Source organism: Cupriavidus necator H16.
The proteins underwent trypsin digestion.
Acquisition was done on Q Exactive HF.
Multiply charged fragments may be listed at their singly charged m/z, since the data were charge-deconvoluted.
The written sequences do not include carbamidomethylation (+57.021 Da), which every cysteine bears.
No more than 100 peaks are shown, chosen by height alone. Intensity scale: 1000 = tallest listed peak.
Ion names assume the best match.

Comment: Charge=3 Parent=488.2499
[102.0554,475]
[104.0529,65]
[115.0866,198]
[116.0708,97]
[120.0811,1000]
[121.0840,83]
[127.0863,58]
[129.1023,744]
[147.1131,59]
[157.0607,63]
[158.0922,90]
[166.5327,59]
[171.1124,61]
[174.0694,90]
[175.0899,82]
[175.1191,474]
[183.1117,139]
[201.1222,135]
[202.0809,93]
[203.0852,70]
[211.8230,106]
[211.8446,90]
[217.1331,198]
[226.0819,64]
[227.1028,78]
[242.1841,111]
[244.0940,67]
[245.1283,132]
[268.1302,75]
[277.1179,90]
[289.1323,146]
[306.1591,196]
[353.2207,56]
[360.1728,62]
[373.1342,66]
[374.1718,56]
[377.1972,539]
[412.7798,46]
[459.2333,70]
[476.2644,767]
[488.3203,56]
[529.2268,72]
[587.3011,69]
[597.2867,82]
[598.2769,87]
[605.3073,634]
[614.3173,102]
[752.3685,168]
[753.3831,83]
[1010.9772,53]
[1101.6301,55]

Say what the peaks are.
120.0811 immonium F | 476.2644 y4 | 605.3073 y5 | 377.1972 y3 | 102.0554 immonium E | 175.1191 y1 | 217.1331 internal-PF-28 | 306.1591 y2 | 752.3685 y6 | 289.1323 y2-17 | 245.1283 internal-PF | 242.1841 b2 | 614.3173 b5 | 277.1179 internal-FE | 158.0922 y1-17 | 121.0840 immonium F isotope | 175.0899 internal-AM-28 | 597.2867 b5-17 | 227.1028 internal-EP | 203.0852 internal-AM | 459.2333 y4-17 | 587.3011 y5-18 | 244.0940 internal-EN | 373.1342 internal-ENE | 104.0529 immonium M | 226.0819 internal-EN-18 | 360.1728 y3-17 | 171.1124 internal-VA | 353.2207 b3-18 | 374.1718 internal-EPF

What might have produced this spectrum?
{"LKENEPFEVAMR": 0.98}

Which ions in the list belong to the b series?
b2 and b5.

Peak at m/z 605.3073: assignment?
The peak at m/z 605.3073 is y5: the last 5 residues (EVAMR), charge 1+.

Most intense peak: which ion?
The signal at m/z 120.0811 corresponds to immonium F, namely the immonium ion of phenylalanine.